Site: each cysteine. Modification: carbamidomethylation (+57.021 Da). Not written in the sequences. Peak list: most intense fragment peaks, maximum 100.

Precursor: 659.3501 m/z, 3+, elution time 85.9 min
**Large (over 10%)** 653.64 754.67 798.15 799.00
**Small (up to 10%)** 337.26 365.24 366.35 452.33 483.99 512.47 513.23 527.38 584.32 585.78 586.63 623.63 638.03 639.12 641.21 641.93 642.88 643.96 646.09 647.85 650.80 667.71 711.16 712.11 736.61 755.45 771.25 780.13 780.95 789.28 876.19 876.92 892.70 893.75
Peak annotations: {"365.24": "b4-NH3", "366.35": "b4-NH3 isotope", "452.33": "b5-NH3", "512.47": "y10++", "585.78": "y11++", "653.64": "precursor-H2O+++", "667.71": "y12++", "711.16": "y13++", "754.67": "y14++", "798.15": "y15++", "876.19": "y17++"}
Best hit: QPGVSSSYFGPGASRPIIR
P(correct): 90%
Molecular formula: C88H138N26O26; Theoretical neutral mass: 1975.0276 Da; Precursor error: +0.5 ppm; Intensity explained: 73%; Bond coverage: 7 of 18; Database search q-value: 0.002; Measured neutral mass: 1975.028 Da; Order not fixed by the main ion series: Q1-P2, G3-V4, G10-R19

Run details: Digest: trypsin. Acquisition details: instrument LTQ Orbitrap Velos, fragmentation CID. Fragment m/z values are accurate only to about 0.5.